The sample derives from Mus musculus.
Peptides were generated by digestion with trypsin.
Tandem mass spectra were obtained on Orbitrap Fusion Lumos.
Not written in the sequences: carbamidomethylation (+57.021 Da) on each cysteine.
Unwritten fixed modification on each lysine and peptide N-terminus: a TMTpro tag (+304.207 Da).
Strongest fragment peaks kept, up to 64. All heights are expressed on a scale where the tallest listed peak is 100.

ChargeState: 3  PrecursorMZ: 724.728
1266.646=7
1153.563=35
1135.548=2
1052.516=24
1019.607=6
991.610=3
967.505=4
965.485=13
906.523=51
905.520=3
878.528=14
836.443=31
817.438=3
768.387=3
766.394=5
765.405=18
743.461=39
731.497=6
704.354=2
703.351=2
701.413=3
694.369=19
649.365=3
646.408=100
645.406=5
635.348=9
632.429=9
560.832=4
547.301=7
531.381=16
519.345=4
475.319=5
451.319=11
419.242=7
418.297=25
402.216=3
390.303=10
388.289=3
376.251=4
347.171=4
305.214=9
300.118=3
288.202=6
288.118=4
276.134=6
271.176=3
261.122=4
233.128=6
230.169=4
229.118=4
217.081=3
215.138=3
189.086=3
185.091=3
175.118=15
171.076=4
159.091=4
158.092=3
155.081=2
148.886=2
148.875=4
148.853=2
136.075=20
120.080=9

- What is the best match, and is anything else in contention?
  ILDPYITSEAAFQMLR (very high)

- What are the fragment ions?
  175.118: y1
288.202: y2
419.242: y3
547.301: y4
694.369: y5
765.405: y6
836.443: y7
965.485: y8
1052.516: y9
1153.563: y10
1266.646: y11
418.297: b1
531.381: b2
646.408: b3
743.461: b4
906.523: b5
1019.607: b6
158.092: y1-NH3
271.176: y2-NH3
402.216: y3-NH3
1135.548: y10-H2O
390.303: a1
878.528: a5
991.610: a6
171.076: internal TS-H2O
189.086: internal TS
215.138: internal IT
217.081: internal SE
229.118: internal LD
233.128: internal PY-CO
261.122: internal PY
276.134: internal FQ
288.118: internal SEA
347.171: internal AFQ
120.080: F immonium
136.075: Y immonium
305.214: whole tag

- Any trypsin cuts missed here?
  Zero.

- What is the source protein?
  Type 2 lactosamine alpha-2,3-sialyltransferase (St3gal6, Q8VIB3), residues 228 to 243.